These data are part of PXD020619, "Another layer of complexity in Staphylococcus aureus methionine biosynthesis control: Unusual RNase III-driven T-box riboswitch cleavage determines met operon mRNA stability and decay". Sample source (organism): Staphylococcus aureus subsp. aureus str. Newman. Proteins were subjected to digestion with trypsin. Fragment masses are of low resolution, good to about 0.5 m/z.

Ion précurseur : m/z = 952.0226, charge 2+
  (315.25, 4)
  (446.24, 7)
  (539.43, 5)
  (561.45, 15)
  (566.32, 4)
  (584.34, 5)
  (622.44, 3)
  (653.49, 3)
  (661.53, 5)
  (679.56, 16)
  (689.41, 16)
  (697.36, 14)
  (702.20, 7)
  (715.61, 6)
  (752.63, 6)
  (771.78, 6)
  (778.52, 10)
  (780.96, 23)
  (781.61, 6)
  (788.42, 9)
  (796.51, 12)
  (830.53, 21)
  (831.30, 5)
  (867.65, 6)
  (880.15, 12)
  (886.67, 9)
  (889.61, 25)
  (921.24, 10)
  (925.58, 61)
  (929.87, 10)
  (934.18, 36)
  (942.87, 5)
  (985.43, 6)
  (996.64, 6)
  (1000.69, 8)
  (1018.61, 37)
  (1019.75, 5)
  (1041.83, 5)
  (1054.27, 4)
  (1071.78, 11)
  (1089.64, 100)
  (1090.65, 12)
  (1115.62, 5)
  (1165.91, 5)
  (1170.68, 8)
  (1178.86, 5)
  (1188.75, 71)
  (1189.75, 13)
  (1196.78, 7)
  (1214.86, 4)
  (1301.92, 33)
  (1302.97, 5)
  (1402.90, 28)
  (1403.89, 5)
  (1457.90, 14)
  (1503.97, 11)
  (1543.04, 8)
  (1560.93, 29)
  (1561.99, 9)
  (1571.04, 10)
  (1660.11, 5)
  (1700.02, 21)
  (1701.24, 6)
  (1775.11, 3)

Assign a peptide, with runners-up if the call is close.
* GSVVGTTLVAETVKDLEGK (0.99)

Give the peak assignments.
446.24 -> y_4, 561.45 -> y_5, 584.34 -> b_7-H2O, 689.41 -> y_6, 697.36 -> b_8-H2O, 702.20 -> y_13++, 715.61 -> b_8, 752.63 -> y_14++, 780.96 -> y_15++, 788.42 -> y_7, 796.51 -> b_9-H2O, 830.53 -> y_16++, 867.65 -> b_10-H2O, 880.15 -> y_17++, 889.61 -> y_8, 996.64 -> b_11-H2O, 1000.69 -> y_9-H2O, 1018.61 -> y_9, 1019.75 -> y_9 iso1, 1089.64 -> y_10, 1090.65 -> y_10 iso1, 1115.62 -> b_12, 1170.68 -> y_11-H2O, 1188.75 -> y_11, 1189.75 -> y_11 iso1, 1196.78 -> b_13-H2O, 1214.86 -> b_13, 1301.92 -> y_12, 1302.97 -> y_12 iso1, 1402.90 -> y_13, 1403.89 -> y_13 iso1, 1457.90 -> b_15, 1503.97 -> y_14, 1543.04 -> y_15-H2O or a_16, 1560.93 -> y_15, 1561.99 -> y_15 iso1, 1571.04 -> b_16, 1660.11 -> y_16, 1700.02 -> b_17